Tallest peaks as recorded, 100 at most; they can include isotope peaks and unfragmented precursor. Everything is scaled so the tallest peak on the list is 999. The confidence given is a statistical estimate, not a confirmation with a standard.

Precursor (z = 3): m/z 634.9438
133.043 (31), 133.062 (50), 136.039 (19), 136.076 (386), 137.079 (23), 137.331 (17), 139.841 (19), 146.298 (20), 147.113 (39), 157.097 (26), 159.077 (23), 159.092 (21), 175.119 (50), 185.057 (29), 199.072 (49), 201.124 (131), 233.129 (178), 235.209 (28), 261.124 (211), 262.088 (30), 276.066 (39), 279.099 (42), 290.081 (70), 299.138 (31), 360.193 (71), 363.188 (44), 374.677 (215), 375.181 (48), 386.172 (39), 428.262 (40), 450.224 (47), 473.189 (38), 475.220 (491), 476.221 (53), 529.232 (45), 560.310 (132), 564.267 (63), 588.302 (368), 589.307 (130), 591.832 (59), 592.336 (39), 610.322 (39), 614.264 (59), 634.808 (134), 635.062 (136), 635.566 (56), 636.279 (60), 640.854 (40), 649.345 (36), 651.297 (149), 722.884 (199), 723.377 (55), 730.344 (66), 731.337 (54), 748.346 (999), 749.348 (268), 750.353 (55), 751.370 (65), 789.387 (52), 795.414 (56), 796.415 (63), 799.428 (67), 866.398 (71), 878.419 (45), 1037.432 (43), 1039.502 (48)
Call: PYVDIYDC(+57.02)EPSNSSEK (99%)
Mods: carbamidomethylation on C8
Molecular formula: C81H119N19O32S
Calculated mass: 1901.7989 Da
Backbone bonds with an ion: 12 of 15
Species: Mus musculus
Identified fragments: 133.04 [immonium C(cam)] | 136.08 [immonium Y] | 137.08 [immonium Y isotope] | 147.11 [y1] | 233.13 [a2] | 261.12 [b2] | 262.09 [C(+57.02)E-CO internal] | 276.07 [DC(+57.02) internal] | 279.10 [YD internal] | 290.08 [C(+57.02)E internal] | 299.14 [PSN internal] | 360.19 [b3] | 363.19 [y3] | 374.68 [y7++] | 375.18 [y7++ isotope] | 386.17 [PSNS internal] | 450.22 [y4] | 475.22 [b4] | 476.22 [b4 isotope] | 560.31 [a5] | 564.27 [y5] | 588.30 [b5] | 589.31 [b5 isotope] | 651.30 [y6] | 723.38 [a6] | 730.34 [y7-H2O] | 748.35 [y7] | 749.35 [y7 isotope] | 750.35 [y7 2nd isotope] | 751.37 [b6] | 866.40 [b7] | 1037.43 [y9]

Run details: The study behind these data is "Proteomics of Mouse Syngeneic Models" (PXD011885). The sample was taken from Mus musculus. Experimental condition: strain: A20; tumor type: B cell lymphoma; extract: membrane-enriched fraction. Cleaved with trypsin. The peptide ions were fragmented by HCD; the mass spectrometer was Q Exactive.